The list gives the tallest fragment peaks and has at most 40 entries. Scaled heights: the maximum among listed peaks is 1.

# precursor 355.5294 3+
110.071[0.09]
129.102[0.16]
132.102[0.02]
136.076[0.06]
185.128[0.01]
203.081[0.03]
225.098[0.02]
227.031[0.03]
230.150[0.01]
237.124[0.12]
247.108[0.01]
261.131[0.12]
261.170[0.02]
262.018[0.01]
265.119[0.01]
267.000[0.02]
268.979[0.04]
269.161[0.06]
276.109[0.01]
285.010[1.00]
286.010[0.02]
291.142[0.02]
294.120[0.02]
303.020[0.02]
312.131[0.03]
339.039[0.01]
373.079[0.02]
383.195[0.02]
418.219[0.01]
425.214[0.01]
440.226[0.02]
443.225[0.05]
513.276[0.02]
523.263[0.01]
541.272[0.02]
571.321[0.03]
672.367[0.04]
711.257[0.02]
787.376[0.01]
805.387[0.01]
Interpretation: KTYTKSSHL
How sure: 0.99
Monoisotopic mass: 1063.5662 Da; Explained intensity: 17%; Bonds covered: 6 of 8; Measured neutral mass: 1063.566 Da
Matched peaks: 132.102 (y1); 269.161 (y2); 443.225 (y4); 571.321 (y5); 672.367 (y6); 418.219 (y7++); 230.150 (b2); 425.214 (y4-H2O); 110.071 (imm(H)); 136.076 (imm(Y))

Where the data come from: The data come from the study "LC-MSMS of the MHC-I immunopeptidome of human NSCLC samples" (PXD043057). The sample originates from Homo sapiens. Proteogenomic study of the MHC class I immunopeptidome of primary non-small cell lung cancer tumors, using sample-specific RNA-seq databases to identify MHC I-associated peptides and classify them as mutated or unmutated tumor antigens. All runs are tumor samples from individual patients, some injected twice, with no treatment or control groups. The sample: material: lung tumor tissue; clinical group: non-small cell lung carcinoma; extract: MHC class I immunoprecipitation (W6/32), eluted peptides. No enzymatic digestion preceded the measurement of these peptides. Instrument for these spectra: orbitrap.